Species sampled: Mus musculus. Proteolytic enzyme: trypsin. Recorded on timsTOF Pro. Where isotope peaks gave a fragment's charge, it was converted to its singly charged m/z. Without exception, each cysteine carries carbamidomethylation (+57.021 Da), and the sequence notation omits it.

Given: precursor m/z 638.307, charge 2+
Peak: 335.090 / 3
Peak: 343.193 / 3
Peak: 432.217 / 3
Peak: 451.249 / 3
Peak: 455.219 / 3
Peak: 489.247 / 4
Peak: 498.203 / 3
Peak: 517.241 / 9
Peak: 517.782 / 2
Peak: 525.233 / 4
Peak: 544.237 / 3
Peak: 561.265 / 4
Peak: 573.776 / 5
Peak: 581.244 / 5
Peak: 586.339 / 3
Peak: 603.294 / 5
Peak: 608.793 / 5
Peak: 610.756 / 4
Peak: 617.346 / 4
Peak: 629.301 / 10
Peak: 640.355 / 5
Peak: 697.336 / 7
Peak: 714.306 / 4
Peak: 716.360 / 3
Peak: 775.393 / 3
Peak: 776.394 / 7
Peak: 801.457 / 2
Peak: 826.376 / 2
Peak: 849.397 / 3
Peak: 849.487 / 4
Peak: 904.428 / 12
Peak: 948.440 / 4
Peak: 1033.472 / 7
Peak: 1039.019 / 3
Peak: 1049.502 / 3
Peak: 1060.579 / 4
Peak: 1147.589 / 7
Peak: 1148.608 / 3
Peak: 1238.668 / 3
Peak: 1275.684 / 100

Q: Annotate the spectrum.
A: {"y3": 432.217, "y4": 561.265, "y5": 775.393, "y6": 904.428, "y7": 1033.472, "y7 2+": 517.241, "y8 2+": 573.776, "y4-NH3": 544.237, "b5-H2O": 697.336, "b6-H2O": 826.376, "p-H2O 2+": 629.301}

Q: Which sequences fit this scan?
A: ELEEK(+86.04)EQER
Est. probability: 90%

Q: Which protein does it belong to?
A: Kinesin-like protein KIF3A (Kif3a, P28741), residues 519 to 527.

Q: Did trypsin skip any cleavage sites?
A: Missed sites: 0.

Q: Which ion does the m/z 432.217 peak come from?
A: The ion at m/z 432.217 is y3, corresponding to the last 3 residues (QER), charge 1+.